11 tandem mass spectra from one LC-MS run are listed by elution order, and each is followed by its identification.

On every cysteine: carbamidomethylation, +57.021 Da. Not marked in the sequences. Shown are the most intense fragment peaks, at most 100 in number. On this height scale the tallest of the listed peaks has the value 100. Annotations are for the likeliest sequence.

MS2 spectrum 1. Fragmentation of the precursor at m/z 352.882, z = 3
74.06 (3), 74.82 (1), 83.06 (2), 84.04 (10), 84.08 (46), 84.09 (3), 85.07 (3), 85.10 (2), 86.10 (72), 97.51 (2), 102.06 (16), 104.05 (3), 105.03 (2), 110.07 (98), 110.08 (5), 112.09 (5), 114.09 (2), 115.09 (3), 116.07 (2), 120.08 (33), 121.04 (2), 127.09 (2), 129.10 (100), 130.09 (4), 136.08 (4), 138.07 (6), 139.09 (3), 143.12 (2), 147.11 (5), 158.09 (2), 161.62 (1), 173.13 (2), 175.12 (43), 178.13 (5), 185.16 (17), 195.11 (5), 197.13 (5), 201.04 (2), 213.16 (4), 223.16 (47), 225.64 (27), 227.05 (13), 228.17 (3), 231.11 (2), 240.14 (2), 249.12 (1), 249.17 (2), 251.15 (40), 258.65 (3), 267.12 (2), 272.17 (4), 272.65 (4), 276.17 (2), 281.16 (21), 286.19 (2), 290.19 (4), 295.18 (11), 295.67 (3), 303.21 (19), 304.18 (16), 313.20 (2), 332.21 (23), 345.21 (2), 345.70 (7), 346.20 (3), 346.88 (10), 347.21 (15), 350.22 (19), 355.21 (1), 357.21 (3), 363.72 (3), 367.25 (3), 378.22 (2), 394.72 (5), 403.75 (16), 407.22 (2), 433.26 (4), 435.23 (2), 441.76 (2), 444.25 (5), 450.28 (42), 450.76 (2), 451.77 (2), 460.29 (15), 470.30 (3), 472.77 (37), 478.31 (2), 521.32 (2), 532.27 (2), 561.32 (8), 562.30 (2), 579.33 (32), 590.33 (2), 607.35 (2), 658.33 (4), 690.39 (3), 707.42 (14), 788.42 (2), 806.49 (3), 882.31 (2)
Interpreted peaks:
* 84.04 = imm(E-H2O)
* 84.08 = imm(K-NH3)
* 86.10 = imm(L/I)
* 102.06 = imm(E)
* 110.07 = imm(H)
* 112.09 = imm(R-NH3)
* 120.08 = imm(F)
* 158.09 = y1-NH3
* 175.12 = y1
* 185.16 = int(IV-CO)
* 213.16 = int(IV)
* 223.16 = a2
* 225.64 = y3 2+
* 228.17 = int(VK)
* 251.15 = b2
* 276.17 = int(FK)
* 281.16 = y4-H2O 2+
* 286.19 = y2-NH3
* 295.18 = b5-H2O 2+
* 303.21 = y2
* 304.18 = b5 2+
* 332.21 = b3-H2O
* 345.21 = y5-H2O 2+
* 345.70 = y5-NH3 2+
* 346.88 = parent-H2O 3+
* 347.21 = parent-NH3 3+
* 350.22 = b3
* 357.21 = int(VKE)
* 403.75 = y6 2+
* 433.26 = y3-NH3
* 441.76 = b7 2+
* 450.28 = y3
* 451.77 = y7-NH3 2+
* 460.29 = y7 2+
* 470.30 = int(IVKE)
* 478.31 = b4
* 561.32 = y4-H2O
* 562.30 = y4-NH3
* 579.33 = y4
* 590.33 = b5-NH3
* 607.35 = b5
* 690.39 = y5-NH3
* 707.42 = y5
* 806.49 = y6
Candidate: HIVKEFKR
P(correct): 0.99
Other candidates: none in contention
Chemical formula: C49H81N15O11 | Measured neutral mass: 1055.624 Da

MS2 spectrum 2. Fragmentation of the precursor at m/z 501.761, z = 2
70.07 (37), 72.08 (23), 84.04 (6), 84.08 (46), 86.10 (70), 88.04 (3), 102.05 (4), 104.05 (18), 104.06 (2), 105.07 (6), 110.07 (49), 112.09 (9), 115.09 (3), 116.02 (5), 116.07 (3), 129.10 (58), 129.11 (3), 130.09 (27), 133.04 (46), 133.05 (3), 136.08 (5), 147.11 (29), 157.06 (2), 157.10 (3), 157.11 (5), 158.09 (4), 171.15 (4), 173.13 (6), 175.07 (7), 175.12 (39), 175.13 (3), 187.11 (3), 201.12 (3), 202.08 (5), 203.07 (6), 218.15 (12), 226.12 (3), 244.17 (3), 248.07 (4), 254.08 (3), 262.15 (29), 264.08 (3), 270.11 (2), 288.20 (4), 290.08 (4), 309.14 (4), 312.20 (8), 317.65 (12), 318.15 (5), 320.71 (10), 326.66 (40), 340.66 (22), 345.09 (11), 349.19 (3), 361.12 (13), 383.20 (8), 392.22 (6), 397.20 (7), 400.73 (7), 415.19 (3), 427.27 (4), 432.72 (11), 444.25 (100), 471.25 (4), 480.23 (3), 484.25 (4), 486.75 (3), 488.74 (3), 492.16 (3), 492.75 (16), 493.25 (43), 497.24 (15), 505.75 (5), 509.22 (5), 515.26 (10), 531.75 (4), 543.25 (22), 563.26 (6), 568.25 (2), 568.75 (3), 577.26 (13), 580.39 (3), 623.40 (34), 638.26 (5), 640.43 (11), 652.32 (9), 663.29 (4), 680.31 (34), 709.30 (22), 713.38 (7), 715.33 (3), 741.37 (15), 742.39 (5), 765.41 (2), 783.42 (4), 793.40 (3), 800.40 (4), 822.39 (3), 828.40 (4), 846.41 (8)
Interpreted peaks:
* 70.07 = imm(P)
* 84.04 = imm(E-H2O)
* 86.10 = imm(L/I)
* 102.05 = imm(E)
* 104.05 = imm(M)
* 112.09 = imm(R-NH3)
* 129.11 = a1
* 157.11 = y1-H2O
* 158.09 = y1-NH3
* 175.12 = y1
* 262.15 = y2
* 415.19 = y8-NH3 2+
* 492.75 = parent-H2O 2+
* 493.25 = parent-NH3 2+
* 713.38 = a7
* 741.37 = b7
* 800.40 = a8
* 828.40 = b8
* 846.41 = y8
Candidate: RMGLGPESR
P(correct): 0.90
Other candidates: none in contention
Chemical formula: C40H71N15O13S | Measured neutral mass: 1001.507 Da
Looks chimeric with: EREQHIAECMAK [z=3] - y1 147.11, y2 218.15, y3 349.19, y4 509.22, b4 543.25, y5 638.26, b5 680.31, y6 709.30, b6 793.40, y7 822.39

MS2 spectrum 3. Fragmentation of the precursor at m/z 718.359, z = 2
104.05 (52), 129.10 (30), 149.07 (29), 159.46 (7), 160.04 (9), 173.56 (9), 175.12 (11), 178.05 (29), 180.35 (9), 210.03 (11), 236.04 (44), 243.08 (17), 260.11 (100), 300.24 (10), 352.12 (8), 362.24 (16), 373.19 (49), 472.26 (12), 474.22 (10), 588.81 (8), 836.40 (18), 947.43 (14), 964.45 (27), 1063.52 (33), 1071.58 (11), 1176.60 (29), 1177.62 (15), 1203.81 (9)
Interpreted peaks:
* 104.05 = imm(M)
* 243.08 = b2-NH3
* 260.11 = b2
* 362.24 = y3
* 373.19 = b3
* 472.26 = b4
* 474.22 = y8-NH3 2+
* 588.81 = y10 2+
* 836.40 = y7
* 947.43 = y8-NH3
* 964.45 = y8
* 1063.52 = y9
* 1176.60 = y10
Candidate: MQLVQESEEKKS
P(correct): 0.90
Other candidates: none in contention
Chemical formula: C59H102N16O23S | Measured neutral mass: 1434.703 Da

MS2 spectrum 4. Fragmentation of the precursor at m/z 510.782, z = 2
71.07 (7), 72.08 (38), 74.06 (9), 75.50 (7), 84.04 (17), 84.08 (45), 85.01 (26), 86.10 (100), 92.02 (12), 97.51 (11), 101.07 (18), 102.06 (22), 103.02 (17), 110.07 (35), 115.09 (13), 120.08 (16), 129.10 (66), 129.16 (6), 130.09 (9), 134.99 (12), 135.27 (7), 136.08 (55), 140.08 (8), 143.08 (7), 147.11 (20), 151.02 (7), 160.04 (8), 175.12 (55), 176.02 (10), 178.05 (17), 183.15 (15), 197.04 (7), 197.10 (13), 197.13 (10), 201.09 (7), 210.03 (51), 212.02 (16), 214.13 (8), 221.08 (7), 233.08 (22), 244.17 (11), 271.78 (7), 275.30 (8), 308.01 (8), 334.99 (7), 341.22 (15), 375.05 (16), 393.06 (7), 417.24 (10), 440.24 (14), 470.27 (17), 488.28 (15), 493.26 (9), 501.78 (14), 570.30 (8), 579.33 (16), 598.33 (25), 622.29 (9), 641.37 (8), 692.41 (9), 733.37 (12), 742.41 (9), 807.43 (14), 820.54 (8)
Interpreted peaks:
* 86.10 = imm(L/I)
* 136.08 = imm(Y)
* 175.12 = y1
* 197.10 = b2-NH3
* 214.13 = b2
* 501.78 = parent-H2O 2+
* 570.30 = b6
* 579.33 = y5
* 692.41 = y6
* 733.37 = b7
* 807.43 = y7
Candidate: GRDLGAYLR
P(correct): 0.99
Other candidates: none in contention
Chemical formula: C44H73N15O13 | Measured neutral mass: 1019.549 Da

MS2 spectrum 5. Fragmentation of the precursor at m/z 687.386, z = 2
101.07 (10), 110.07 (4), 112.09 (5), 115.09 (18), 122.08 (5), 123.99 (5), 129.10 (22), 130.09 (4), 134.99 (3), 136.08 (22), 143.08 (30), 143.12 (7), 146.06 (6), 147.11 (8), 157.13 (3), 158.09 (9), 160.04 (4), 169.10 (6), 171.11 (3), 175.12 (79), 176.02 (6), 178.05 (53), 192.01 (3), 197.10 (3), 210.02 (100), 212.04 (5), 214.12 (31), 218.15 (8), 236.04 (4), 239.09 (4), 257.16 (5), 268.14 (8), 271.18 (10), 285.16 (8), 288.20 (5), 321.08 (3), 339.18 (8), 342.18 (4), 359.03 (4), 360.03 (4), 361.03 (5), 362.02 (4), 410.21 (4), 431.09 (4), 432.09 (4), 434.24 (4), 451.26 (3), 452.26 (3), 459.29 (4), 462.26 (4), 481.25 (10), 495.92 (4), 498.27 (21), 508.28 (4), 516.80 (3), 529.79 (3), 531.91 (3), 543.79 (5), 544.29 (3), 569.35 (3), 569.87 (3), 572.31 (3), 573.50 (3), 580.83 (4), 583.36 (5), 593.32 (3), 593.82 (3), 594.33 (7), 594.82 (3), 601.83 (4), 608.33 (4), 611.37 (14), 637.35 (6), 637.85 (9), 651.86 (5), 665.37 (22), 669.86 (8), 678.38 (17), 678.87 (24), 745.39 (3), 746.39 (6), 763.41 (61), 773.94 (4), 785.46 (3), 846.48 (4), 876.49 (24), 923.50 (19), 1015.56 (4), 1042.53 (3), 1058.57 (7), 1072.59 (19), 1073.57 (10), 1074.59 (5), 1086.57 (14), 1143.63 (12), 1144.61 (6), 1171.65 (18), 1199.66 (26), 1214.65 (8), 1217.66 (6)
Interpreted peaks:
* 112.09 = imm(R-NH3)
* 115.09 = a2
* 136.08 = imm(Y)
* 143.08 = b2
* 158.09 = y1-NH3
* 175.12 = y1
* 214.12 = b3
* 257.16 = a4
* 271.18 = y2-NH3
* 285.16 = b4
* 288.20 = y2
* 342.18 = b5
* 434.24 = y3-NH3
* 451.26 = y3
* 462.26 = b10 2+
* 481.25 = b6-NH3
* 498.27 = b6
* 516.80 = y8 2+
* 543.79 = b11 2+
* 572.31 = y10-NH3 2+
* 580.83 = y10 2+
* 594.33 = b7-NH3
* 611.37 = b7
* 651.86 = y12 2+
* 678.38 = parent-H2O 2+
* 678.87 = parent-NH3 2+
* 745.39 = y6-H2O
* 746.39 = y6-NH3
* 763.41 = y6
* 876.49 = y7
* 923.50 = b10
* 1015.56 = y8-NH3
* 1058.57 = a11
* 1072.59 = y9-NH3
* 1086.57 = b11
* 1143.63 = y10-NH3
* 1171.65 = a12
* 1199.66 = b12
* 1214.65 = y11-NH3
Candidate: AAAAGRIPTNYLR
P(correct): 0.99
Other candidates: none in contention
Chemical formula: C60H100N20O17 | Measured neutral mass: 1372.757 Da

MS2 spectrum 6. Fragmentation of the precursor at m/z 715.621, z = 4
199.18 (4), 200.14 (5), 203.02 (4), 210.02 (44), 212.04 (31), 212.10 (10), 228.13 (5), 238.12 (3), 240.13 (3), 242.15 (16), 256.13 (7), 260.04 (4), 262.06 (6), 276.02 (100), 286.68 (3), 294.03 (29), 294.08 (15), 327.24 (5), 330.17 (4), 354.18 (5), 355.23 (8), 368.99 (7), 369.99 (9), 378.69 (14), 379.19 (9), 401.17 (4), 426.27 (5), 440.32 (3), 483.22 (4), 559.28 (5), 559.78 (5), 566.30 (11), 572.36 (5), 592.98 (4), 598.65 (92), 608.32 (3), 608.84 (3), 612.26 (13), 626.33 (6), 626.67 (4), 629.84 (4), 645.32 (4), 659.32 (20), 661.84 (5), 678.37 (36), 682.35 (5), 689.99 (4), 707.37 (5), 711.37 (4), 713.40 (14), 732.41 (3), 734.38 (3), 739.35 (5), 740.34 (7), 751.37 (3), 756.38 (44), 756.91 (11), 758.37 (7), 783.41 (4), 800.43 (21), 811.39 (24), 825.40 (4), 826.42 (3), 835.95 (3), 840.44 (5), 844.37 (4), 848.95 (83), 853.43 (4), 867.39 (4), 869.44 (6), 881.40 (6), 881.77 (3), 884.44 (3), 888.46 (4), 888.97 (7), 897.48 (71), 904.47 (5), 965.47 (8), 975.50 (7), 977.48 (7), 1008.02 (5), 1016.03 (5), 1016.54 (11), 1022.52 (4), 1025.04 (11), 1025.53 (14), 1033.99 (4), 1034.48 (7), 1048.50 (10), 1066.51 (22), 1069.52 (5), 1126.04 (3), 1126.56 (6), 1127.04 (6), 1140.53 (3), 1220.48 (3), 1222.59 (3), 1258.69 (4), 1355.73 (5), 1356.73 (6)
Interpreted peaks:
* 200.14 = b2
* 238.12 = int(PGT-H2O)
* 240.13 = int(APA)
* 256.13 = int(PGT)
* 286.68 = y4 2+
* 354.18 = int(PAGQ)
* 483.22 = int(PAGQE)
* 566.30 = y15 3+
* 572.36 = y4
* 598.65 = y16 3+
* 608.32 = y10 2+
* 612.26 = int(PAGQEE)
* 682.35 = b7
* 711.37 = parent-NH3 4+
* 713.40 = y12 2+
* 756.91 = y13 2+
* 800.43 = y14 2+
* 811.39 = b8
* 840.44 = y15-NH3 2+
* 848.95 = y15 2+
* 888.97 = y16-NH3 2+
* 897.48 = y16 2+
* 965.47 = b10
* 1016.03 = y19-H2O 2+
* 1016.54 = y19-H2O 2+ iso1
* 1025.04 = y19 2+
* 1048.50 = b11-H2O
* 1066.51 = b11
* 1222.59 = b24 2+
Candidate: KAPAGQEEPGTPPSSPLSAEQLDRIQR
P(correct): 0.90
Other candidates: none in contention
Chemical formula: C121H199N37O43 | Measured neutral mass: 2858.455 Da

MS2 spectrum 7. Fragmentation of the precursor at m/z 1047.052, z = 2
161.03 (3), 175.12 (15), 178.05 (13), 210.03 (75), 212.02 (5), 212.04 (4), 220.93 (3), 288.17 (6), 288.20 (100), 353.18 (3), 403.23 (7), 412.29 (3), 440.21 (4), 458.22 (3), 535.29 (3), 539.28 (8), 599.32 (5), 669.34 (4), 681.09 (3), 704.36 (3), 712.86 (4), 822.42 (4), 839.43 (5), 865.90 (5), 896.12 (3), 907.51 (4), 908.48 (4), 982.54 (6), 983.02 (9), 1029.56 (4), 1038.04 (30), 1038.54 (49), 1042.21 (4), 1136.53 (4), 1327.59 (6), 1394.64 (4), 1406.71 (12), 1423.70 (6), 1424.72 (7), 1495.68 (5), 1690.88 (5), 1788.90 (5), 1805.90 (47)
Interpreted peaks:
* 175.12 = y1
* 288.20 = y2
* 353.18 = b3-H2O
* 403.23 = y3
* 440.21 = b4-H2O
* 458.22 = b4
* 539.28 = b5-H2O
* 599.32 = y10 2+
* 839.43 = y7-NH3
* 982.54 = y17 2+
* 1038.04 = parent-H2O 2+
* 1038.54 = parent-NH3 2+
* 1406.71 = y12-NH3
* 1423.70 = y12
* 1690.88 = b15
* 1788.90 = b16-NH3
* 1805.90 = b16
Candidate: EIQSVLPENQVPRAEDLR
P(correct): 0.90
Other candidates: none in contention
Chemical formula: C89H149N27O31 | Measured neutral mass: 2092.089 Da

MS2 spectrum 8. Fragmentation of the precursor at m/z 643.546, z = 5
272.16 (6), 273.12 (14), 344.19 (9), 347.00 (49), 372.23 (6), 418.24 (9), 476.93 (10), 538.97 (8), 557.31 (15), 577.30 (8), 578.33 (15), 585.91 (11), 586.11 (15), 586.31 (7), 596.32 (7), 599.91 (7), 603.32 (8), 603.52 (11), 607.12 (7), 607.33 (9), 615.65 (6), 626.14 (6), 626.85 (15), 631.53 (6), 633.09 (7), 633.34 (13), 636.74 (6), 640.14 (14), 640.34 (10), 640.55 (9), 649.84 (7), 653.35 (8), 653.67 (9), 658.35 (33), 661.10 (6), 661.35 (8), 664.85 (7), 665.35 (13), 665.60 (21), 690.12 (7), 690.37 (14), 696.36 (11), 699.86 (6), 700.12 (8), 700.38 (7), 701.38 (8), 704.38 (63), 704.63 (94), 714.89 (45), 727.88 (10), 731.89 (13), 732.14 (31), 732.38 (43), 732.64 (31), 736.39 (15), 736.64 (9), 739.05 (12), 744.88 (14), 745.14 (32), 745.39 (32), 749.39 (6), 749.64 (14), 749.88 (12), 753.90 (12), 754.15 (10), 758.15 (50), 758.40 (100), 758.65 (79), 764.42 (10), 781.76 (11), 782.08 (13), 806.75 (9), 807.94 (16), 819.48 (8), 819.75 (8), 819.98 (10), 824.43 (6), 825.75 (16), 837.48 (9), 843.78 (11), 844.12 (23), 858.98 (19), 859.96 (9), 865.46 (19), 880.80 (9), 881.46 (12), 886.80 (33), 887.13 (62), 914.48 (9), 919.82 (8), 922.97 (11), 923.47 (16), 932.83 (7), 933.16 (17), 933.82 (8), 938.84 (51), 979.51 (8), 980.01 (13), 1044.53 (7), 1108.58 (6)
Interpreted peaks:
* 272.16 = b3
* 273.12 = int(SQG)
* 476.93 = y12 3+
* 538.97 = y14 3+
* 557.31 = y9-NH3 2+
* 577.30 = y15 3+
* 615.65 = y16 3+
* 640.14 = parent-NH3 5+
* 640.34 = parent-NH3 5+ iso1
* 649.84 = y11-NH3 2+
* 653.35 = y17 3+
* 658.35 = y11 2+
* 696.36 = y18 3+
* 714.89 = y12 2+
* 739.05 = y19 3+
* 764.42 = y13 2+
* 781.76 = y20 3+
* 807.94 = y14 2+
* 843.78 = y22 3+
* 865.46 = y15 2+
* 886.80 = b25 3+
* 887.13 = b25 3+ iso1
* 919.82 = y24 3+
* 922.97 = y16 2+
* 923.47 = y16 2+ iso1
* 938.84 = b26 3+
* 979.51 = y17 2+
* 980.01 = y17 2+ iso1
Candidate: ALSQGVESVKKEIDDSVLGQTGPYRRPQR
P(correct): 0.99
Other candidates: none in contention
Chemical formula: C137H229N43O46 | Measured neutral mass: 3212.694 Da

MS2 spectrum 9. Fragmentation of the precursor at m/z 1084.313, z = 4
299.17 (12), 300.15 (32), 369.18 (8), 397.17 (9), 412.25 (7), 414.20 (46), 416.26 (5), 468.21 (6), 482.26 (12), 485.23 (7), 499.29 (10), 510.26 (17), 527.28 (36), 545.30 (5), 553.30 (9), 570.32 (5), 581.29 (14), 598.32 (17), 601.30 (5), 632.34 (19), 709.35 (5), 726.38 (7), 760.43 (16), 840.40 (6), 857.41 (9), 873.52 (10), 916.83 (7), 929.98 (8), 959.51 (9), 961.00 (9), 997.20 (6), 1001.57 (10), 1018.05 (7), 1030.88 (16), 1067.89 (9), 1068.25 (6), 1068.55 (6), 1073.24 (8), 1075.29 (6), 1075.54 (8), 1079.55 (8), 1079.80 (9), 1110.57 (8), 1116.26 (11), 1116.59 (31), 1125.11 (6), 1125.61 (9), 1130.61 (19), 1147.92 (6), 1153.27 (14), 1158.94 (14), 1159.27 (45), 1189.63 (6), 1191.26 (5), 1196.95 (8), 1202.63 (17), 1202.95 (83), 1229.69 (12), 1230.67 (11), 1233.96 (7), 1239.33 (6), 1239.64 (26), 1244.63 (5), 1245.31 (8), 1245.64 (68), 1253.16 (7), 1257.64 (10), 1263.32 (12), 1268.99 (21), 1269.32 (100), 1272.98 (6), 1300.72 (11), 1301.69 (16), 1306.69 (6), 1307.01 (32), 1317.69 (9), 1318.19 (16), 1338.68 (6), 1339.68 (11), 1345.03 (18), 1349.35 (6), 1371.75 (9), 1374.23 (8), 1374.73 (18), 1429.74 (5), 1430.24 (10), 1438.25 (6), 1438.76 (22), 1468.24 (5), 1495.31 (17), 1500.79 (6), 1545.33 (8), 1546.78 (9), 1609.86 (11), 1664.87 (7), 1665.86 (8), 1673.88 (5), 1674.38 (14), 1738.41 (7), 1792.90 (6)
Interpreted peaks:
* 300.15 = int(AVE)
* 416.26 = y3
* 499.29 = int(EQLK)
* 545.30 = y4
* 598.32 = y15 3+
* 632.34 = y5
* 760.43 = y6
* 873.52 = y7
* 961.00 = y16 2+
* 1001.57 = y8
* 1073.24 = y27 3+
* 1079.80 = parent-H2O 4+
* 1116.26 = y28 3+
* 1116.59 = y19-NH3 2+
* 1125.11 = y19 2+
* 1125.61 = y19 2+ iso1
* 1130.61 = y9
* 1158.94 = y29 3+
* 1159.27 = y29 3+ iso1
* 1229.69 = y10
* 1253.16 = y21 2+
* 1300.72 = y11
* 1307.01 = b34 3+
* 1317.69 = y22 2+
* 1318.19 = y22 2+ iso1
* 1371.75 = y12
* 1374.23 = y23 2+
* 1374.73 = y23 2+ iso1
* 1429.74 = y24-NH3 2+
* 1430.24 = y24-NH3 2+ iso1
* 1438.25 = y24 2+
* 1500.79 = y13
* 1545.33 = y26 2+
* 1664.87 = y28-H2O 2+
* 1673.88 = y28 2+
* 1674.38 = y28 2+ iso1
* 1792.90 = y15
Candidate: EALSLAQM(+15.99)QEQTLQLEQQSKLKEYEAAVEQLKSEQIR
P(correct): 0.99
Other candidates: none in contention
Chemical formula: C185H309N51O66S | Measured neutral mass: 4333.223 Da

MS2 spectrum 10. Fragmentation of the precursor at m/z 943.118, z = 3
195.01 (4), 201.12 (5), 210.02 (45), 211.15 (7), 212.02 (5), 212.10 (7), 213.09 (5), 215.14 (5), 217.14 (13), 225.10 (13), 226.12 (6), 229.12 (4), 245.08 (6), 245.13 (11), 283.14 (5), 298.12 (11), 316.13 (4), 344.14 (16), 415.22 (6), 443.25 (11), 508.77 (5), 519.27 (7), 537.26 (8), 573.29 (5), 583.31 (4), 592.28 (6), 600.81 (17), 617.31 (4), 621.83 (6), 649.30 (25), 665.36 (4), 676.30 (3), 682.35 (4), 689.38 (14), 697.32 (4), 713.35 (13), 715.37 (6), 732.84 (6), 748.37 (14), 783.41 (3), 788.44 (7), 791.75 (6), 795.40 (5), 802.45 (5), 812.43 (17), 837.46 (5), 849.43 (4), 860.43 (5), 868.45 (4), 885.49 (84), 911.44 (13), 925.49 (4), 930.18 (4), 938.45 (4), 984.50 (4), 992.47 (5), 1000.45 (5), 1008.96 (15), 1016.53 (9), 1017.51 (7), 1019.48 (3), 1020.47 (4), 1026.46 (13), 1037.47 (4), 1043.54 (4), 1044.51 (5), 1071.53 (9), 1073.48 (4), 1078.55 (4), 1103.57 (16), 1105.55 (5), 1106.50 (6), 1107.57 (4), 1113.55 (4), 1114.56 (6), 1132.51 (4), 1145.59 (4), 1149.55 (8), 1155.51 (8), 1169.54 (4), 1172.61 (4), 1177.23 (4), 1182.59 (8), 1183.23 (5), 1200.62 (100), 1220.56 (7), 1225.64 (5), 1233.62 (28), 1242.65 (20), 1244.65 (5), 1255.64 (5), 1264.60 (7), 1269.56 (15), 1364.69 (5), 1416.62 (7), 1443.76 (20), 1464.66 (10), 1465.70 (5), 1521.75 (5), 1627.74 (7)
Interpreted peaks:
* 217.14 = a2
* 245.13 = b2
* 298.12 = int(PSM-H2O)
* 316.13 = int(PSM)
* 443.25 = y8 2+
* 508.77 = y9 2+
* 519.27 = y4
* 600.81 = y11 2+
* 682.35 = y12 2+
* 689.38 = y6
* 697.32 = b12 2+
* 732.84 = b13 2+
* 788.44 = y7
* 868.45 = y8-NH3
* 885.49 = y8
* 938.45 = y17-NH3 2+
* 1016.53 = y9
* 1020.47 = b18 2+
* 1103.57 = y10
* 1132.51 = b10-NH3
* 1149.55 = b10
* 1182.59 = y11-H2O
* 1200.62 = y11
* 1264.60 = b11
* 1464.66 = b13
* 1627.74 = b14
Candidate: LMFDENGKTIDEAYPSMPVGITGWR
P(correct): 0.99
Other candidates: none in contention
Chemical formula: C126H191N31O39S2 | Measured neutral mass: 2826.332 Da

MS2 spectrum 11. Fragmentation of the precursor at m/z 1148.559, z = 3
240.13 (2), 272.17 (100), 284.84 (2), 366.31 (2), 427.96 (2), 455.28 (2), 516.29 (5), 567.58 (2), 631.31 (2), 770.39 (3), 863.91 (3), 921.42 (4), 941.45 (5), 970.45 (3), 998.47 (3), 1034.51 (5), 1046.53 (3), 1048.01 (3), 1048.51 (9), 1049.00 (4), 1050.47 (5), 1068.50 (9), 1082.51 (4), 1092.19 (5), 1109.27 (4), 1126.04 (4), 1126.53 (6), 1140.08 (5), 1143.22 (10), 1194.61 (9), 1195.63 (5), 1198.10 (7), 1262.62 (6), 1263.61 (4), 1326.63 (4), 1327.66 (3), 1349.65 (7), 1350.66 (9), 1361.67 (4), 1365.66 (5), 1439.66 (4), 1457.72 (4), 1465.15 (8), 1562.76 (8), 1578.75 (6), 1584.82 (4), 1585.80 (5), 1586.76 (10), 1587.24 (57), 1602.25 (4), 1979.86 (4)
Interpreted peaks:
* 272.17 = y2
* 863.91 = b16-H2O 2+
* 921.42 = y7
* 941.45 = b17 2+
* 998.47 = b19 2+
* 1048.01 = b20 2+
* 1050.47 = y8
* 1082.51 = b21-H2O 2+
* 1194.61 = b12
* 1262.62 = y10
* 1349.65 = y11
* 1350.66 = y11 iso1
* 1562.76 = y14
* 1584.82 = b15
* 1586.76 = b29 2+
Candidate: GLAPEVADRIGDYVQCHGGVSLVEQMFQDPR
P(correct): 0.90
Other candidates: none in contention
Chemical formula: C148H231N43O48S2 | Measured neutral mass: 3442.655 Da

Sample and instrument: Species in the dataset: Homo sapiens and Mus musculus. Protease for the digest: trypsin. Spectra were acquired on Q Exactive.